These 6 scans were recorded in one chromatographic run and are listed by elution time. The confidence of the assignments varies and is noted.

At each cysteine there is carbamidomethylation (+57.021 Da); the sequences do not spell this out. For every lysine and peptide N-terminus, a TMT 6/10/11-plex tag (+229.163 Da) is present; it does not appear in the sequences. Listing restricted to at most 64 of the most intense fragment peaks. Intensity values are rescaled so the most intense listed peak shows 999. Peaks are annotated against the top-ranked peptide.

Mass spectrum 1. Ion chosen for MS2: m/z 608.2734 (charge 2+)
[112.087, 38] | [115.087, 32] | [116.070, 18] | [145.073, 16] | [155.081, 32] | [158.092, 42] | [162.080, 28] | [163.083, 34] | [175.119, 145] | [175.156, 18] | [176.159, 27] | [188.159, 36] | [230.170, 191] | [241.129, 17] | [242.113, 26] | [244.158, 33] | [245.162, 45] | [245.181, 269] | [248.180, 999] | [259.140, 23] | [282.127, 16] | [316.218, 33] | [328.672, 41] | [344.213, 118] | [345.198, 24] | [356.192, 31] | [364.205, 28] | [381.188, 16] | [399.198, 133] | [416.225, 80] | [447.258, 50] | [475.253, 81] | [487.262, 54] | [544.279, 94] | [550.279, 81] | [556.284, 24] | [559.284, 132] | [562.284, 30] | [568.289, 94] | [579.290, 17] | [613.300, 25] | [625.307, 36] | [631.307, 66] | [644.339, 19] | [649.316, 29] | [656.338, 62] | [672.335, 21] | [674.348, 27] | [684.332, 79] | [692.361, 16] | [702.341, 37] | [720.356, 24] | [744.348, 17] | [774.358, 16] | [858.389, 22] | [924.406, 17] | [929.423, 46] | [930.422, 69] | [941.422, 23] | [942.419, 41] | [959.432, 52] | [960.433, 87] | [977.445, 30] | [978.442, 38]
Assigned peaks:
230.170	cleaved tag
175.119	y1
399.198	y4-NH3
559.284	parent-H3PO4²⁺
344.213	b1
544.279	b3-H2O
475.253	b2
416.225	y4
631.307	b4-H3PO4
487.262	y5
447.258	a2
158.092	y1-NH3
112.087	Imm-R-NH3
702.341	b5-H3PO4
316.218	a1
562.284	b3
242.113	internal PGS
556.284	y6-H3PO4
774.358	y8-H3PO4
Proposed sequence: NMSS[Phospho]APGSR, 95%

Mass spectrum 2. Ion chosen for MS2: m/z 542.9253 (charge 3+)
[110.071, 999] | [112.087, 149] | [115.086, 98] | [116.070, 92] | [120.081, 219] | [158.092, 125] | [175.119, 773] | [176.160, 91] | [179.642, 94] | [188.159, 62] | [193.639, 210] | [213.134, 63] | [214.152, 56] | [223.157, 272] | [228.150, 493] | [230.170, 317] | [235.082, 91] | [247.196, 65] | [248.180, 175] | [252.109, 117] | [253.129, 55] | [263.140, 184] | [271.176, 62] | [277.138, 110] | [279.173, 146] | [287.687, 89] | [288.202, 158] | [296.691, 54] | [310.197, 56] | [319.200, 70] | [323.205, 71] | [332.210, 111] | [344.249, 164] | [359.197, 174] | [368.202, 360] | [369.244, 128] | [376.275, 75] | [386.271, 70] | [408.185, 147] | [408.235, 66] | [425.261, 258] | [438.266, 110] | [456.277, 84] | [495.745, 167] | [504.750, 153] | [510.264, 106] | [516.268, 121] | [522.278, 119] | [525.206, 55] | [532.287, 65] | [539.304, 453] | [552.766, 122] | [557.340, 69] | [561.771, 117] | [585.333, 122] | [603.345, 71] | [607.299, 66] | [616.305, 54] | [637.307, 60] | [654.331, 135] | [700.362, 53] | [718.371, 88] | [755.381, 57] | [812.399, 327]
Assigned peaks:
110.071	Imm-H
175.119	y1
228.150	b2-H3PO4²⁺
539.304	y4
812.399	y7
230.170	cleaved tag
425.261	y3
120.081	Imm-F
193.639	b1²⁺
359.197	b4-H3PO4²⁺
495.745	b7-H3PO4²⁺
288.202	y2
112.087	Imm-R-NH3
408.185	b4²⁺
654.331	y5
158.092	y1-NH3
552.766	b8-H3PO4²⁺
522.278	y4-NH3
252.109	internal NH
277.138	b2²⁺
510.264	parent-H3PO4³⁺
386.271	b1
408.235	y3-NH3
213.134	y3²⁺
271.176	y2-NH3
637.307	y5-NH3
755.381	y6
Proposed sequence: RS[Phospho]FN[Deamidated]GTDNHIR, 90%

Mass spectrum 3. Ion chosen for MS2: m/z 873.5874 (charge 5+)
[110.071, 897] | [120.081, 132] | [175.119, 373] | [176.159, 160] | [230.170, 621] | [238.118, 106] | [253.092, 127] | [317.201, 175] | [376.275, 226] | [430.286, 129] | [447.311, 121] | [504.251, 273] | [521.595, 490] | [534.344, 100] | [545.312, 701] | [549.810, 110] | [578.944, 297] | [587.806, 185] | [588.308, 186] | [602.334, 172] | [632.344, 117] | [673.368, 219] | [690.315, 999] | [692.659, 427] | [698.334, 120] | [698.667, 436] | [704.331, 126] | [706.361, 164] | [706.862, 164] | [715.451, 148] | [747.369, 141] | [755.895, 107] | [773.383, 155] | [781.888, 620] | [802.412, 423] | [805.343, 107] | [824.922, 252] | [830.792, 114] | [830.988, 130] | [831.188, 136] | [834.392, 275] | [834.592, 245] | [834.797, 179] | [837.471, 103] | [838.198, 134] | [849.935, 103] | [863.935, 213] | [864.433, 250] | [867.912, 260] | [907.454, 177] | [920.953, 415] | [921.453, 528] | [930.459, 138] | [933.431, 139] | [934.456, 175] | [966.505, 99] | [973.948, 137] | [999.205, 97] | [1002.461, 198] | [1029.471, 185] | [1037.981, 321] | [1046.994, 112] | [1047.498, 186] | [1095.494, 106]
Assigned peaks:
690.315	y7
110.071	Imm-H
545.312	b3
230.170	cleaved tag
781.888	y12²⁺
521.595	y12³⁺
802.412	b6
175.119	y1
1037.981	y18²⁺
578.944	y14³⁺
504.251	y5
867.912	y14²⁺
673.368	b5
1002.461	y17²⁺
588.308	b9-H3PO4²⁺ isotope
1029.471	y18-NH3²⁺
587.806	b9-H3PO4²⁺
317.201	b1
602.334	b4
973.948	y16²⁺
120.081	Imm-F
430.286	b2
253.092	internal HD
805.343	y8
1095.494	y19²⁺
Proposed sequence: SLDGAEFS[Phospho]RPASVS[Phospho]ENHDAGPDGDKRDEDGESGGQR via the M+1 peak, 40% / SLDGAEFS[Phospho]RPAS[Phospho]VSENHDAGPDGDKRDEDGESGGQR via the M+1 peak, 35% / SLDGAEFSRPAS[Phospho]VS[Phospho]ENHDAGPDGDKRDEDGESGGQR via the M+1 peak, 10% / SLDGAEFS[Phospho]RPAS[Phospho]VSEN[Deamidated]HDAGPDGDKRDEDGESGGQR, 5%

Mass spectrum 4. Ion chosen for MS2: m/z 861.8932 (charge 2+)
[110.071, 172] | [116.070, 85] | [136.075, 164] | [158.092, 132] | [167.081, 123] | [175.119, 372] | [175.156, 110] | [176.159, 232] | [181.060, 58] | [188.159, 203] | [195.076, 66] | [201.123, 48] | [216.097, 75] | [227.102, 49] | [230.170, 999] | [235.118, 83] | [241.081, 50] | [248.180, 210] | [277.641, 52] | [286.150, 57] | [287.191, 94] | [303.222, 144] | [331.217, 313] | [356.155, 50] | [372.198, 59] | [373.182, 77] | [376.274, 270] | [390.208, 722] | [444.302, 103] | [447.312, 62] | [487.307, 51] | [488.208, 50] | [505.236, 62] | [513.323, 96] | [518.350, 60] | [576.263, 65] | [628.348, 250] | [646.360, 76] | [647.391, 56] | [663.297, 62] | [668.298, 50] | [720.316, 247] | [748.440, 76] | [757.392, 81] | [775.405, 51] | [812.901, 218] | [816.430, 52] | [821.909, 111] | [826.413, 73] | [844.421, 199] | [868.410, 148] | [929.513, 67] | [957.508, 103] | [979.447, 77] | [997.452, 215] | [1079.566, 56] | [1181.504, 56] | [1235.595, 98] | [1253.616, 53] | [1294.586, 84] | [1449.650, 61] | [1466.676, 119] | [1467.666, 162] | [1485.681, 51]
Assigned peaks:
230.170	cleaved tag
390.208	y3
175.119	y1
331.217	b1
628.348	b4-H2O
812.901	parent-H3PO4²⁺
844.421	b6-H2O
136.075	Imm-Y
303.222	a1
158.092	y1-NH3
444.302	b2
957.508	b7-H2O
513.323	b3-H2O
757.392	b5-H2O
373.182	y3-NH3
646.360	b4
505.236	y4
372.198	y3-H2O
286.150	y2-NH3
775.405	b5
488.208	y4-NH3
Proposed sequence: TLSDESIY[Phospho]N[Deamidated]SQR, 80% / anything else, 20%

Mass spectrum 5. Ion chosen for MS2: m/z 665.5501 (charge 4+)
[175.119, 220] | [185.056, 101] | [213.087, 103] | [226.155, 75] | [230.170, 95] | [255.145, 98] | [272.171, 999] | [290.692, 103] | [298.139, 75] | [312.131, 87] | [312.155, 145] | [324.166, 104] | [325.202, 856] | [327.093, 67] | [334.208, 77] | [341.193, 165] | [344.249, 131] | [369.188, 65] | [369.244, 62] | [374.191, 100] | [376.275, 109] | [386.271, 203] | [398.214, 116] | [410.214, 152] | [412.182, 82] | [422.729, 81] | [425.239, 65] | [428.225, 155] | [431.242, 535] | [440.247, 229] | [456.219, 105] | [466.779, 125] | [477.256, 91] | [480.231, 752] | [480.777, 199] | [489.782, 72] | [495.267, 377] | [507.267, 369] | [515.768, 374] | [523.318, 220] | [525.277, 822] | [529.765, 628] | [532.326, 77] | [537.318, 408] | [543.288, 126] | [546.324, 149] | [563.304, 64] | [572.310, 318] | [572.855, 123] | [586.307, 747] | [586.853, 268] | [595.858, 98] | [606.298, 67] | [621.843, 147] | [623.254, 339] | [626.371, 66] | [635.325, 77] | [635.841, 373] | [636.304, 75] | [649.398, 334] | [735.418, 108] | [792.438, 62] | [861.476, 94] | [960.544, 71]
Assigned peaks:
272.171	y2
325.202	b4-H3PO4²⁺
525.277	y5-H3PO4
480.231	b6²⁺
586.307	b8²⁺
529.765	b7²⁺
431.242	b6-H3PO4²⁺
537.318	b8-H3PO4²⁺
635.841	b9²⁺
623.254	y5
649.398	b4-H3PO4
586.853	b9-H3PO4²⁺
175.119	y1
386.271	b1
480.777	b7-H3PO4²⁺
341.193	y3-H3PO4
428.225	y4-H3PO4
312.155	internal PDV
290.692	b3²⁺
213.087	internal PD
374.191	b4²⁺
255.145	y2-NH3
230.170	cleaved tag
861.476	b6-H3PO4
312.131	y5²⁺
960.544	b7-H3PO4
425.239	internal PDVI
Proposed sequence: RPPS[Phospho]PDVIVLS[Phospho]DNEQPSS[Phospho]PR, 95%

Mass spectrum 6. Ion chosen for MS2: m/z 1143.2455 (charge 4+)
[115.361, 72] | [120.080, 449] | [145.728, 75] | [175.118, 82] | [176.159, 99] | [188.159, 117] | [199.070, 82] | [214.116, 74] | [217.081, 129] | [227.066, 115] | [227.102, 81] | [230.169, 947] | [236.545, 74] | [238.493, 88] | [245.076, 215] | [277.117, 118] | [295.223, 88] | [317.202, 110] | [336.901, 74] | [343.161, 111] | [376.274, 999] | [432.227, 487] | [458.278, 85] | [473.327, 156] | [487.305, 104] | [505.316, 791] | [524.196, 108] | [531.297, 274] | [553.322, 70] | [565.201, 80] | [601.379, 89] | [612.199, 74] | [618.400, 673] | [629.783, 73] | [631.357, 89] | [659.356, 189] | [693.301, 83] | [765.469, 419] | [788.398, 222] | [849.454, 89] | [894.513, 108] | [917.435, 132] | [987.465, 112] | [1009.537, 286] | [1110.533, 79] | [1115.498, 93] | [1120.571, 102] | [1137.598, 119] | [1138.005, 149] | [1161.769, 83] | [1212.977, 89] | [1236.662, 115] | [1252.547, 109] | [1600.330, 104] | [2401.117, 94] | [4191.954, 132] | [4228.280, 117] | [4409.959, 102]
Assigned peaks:
376.274	y1
230.169	cleaved tag
505.316	y2
618.400	y3
432.227	b2
120.080	Imm-F
765.469	y4
1009.537	y6
531.297	b3
788.398	b5
245.076	internal ED
659.356	b4
917.435	b6
217.081	internal DT
1137.598	y7
277.117	internal FE
227.066	internal ED-H2O
1236.662	y8
343.161	internal DVQ
317.202	b1
894.513	y5
487.305	y2-H2O
1120.571	y7-NH3
1115.498	b8-H3PO4
601.379	y3-NH3
631.357	a4
199.070	internal DT-H2O
Proposed sequence: SDVQEES[Phospho]EGS[Phospho]DTDDNKDSAAFEDNEVQDEFLEK via the M+1 peak, 25% / SDVQEES[Phospho]EGSDTDDNKDS[Phospho]AAFEDNEVQDEFLEK via the M+1 peak, 20% / SDVQEES[Phospho]EGSDT[Phospho]DDNKDSAAFEDNEVQDEFLEK via the M+1 peak, 15% / SDVQEESEGS[Phospho]DTDDNKDS[Phospho]AAFEDNEVQDEFLEK via the M+1 peak, 10% / anything else, 30%

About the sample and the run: The sample was obtained from Homo sapiens. Sample details: strain: KKU-213; material: biliary tract cancer cells; extract: IMAC phosphopeptide enrichment. Proteolysis: trypsin. Instrument used: Q Exactive.